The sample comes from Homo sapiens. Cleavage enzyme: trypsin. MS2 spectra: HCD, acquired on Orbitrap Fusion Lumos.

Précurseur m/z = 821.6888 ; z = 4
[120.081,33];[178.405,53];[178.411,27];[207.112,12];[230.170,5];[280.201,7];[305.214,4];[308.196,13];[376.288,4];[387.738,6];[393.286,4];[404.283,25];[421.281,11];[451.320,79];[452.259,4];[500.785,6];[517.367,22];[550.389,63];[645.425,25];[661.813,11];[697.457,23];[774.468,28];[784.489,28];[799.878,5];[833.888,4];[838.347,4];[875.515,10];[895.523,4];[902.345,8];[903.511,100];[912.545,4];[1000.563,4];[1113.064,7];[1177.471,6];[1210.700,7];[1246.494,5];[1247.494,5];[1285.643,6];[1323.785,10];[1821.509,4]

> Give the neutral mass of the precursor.
The expression (m/z − 1.00728) × 4 evaluates to 3282.726 Da.

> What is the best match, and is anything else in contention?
{"[+304.2071]-VLQEEPPLLPGHM[+15.9949]GFSGDFQSFVK[+304.2071]": "99%"}

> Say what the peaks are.
903.51 [b5], 451.32 [y1], 550.39 [y2], 120.08 [imm. F], 784.49 [y4], 774.47 [b4], 404.28 [b1], 645.43 [b3], 697.46 [y3], 517.37 [b2], 308.20 [int(PPL)], 421.28 [int(PPLL)], 1323.79 [b9], 875.52 [a5], 1113.06 [b18(2+)], 1210.70 [b8], 1285.64 [b21-NH3(2+)], 376.29 [a1], 912.55 [y5], 305.21 [cleaved tag], 895.52 [y5-NH3], 1000.56 [b6]

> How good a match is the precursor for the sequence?
Error in ppm: +0.5 (calculated m/z 821.6884).